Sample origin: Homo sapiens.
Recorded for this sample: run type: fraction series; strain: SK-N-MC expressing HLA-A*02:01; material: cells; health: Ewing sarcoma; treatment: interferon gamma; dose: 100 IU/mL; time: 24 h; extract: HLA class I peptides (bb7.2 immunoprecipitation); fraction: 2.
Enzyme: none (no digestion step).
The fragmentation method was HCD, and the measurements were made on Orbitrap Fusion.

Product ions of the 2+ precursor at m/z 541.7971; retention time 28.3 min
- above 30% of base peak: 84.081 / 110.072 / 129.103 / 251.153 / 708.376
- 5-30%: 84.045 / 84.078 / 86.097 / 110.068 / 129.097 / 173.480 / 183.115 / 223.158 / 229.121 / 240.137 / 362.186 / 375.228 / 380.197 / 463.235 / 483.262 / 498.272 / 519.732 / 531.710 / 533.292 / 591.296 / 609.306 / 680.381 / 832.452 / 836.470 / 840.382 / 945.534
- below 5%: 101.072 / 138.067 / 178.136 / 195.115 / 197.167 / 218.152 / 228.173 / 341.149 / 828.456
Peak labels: 84.045 -> Imm-E-H2O, 84.081 -> Imm-K-NH3, 86.097 -> Imm-L/I, 101.072 -> Imm-Q, 110.072 -> Imm-H, 223.158 -> a2, 228.173 -> VK internal, 229.121 -> y2-H2O, 251.153 -> b2, 362.186 -> b3-H2O, 375.228 -> y3, 380.197 -> b3, 463.235 -> b4-H2O, 483.262 -> b8++, 533.292 -> precursor-NH3++, 591.296 -> b5-H2O, 609.306 -> b5, 680.381 -> a6, 708.376 -> b6, 832.452 -> y7, 836.470 -> b7, 945.534 -> y8
Interpretation: HLETQVKEV
Conf.: near certain
Error: +2.7 ppm; Matched intensity: 64%; Backbone bonds with an ion: 7 of 8; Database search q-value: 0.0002; From protein: Leucine-rich repeat and coiled-coil domain-containing protein 1 (LRRCC1, Q9C099); Species: Homo sapiens; Neutral mass: 1081.580 Da; Order taken from the database: T4-Q5